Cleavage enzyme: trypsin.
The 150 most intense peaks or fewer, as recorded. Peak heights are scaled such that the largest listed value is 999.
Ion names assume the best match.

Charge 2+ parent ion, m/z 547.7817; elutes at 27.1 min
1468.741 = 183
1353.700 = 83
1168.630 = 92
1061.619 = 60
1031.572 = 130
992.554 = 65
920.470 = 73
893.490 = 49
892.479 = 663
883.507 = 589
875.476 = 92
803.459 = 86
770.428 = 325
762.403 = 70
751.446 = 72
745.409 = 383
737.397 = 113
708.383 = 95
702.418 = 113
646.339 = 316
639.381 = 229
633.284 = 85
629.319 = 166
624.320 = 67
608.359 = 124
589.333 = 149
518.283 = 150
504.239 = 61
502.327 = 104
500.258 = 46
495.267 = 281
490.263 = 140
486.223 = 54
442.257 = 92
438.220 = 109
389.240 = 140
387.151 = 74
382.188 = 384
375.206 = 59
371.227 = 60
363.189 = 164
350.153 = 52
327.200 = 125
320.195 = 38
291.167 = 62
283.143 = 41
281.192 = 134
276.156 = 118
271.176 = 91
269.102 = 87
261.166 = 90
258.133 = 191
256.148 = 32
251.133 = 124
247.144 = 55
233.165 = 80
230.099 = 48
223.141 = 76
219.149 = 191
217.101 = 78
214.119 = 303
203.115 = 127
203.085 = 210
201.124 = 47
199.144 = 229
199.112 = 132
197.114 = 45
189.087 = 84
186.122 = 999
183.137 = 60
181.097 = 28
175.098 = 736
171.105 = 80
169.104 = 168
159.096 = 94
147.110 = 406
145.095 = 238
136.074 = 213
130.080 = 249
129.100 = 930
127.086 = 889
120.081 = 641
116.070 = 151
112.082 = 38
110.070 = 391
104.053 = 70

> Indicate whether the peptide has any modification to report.
Nope.

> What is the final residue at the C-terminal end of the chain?
Lysine [K].

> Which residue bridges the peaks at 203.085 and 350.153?
The gap is 147.068, which matches phenylalanine (F), residue mass 147.068.

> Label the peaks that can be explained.
389.240: y3 +ELK | 518.283: y4 +E | 646.339: y5 +Q | 745.409: y6 +V | 892.479: y7 +F | 203.085: b2 +AM | 350.153: b3 +F | 371.227: y3-H2O | 251.133: y4-NH3^2 | 629.319: y5-NH3 | 375.206: int FVQ | 387.151: int QEE | 486.223: int VQEE | 104.053: immonium M | 120.081: immonium F | 893.490: y7 iso1

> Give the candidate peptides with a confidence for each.
AMFVQEELK - firm, 99%

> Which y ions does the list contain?
y3, y4, y5, y6 and y7.

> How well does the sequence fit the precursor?
The calculated m/z equals 547.7812; accordingly, the error equals +1.0 ppm.

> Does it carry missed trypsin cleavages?
Missed cleavages: none.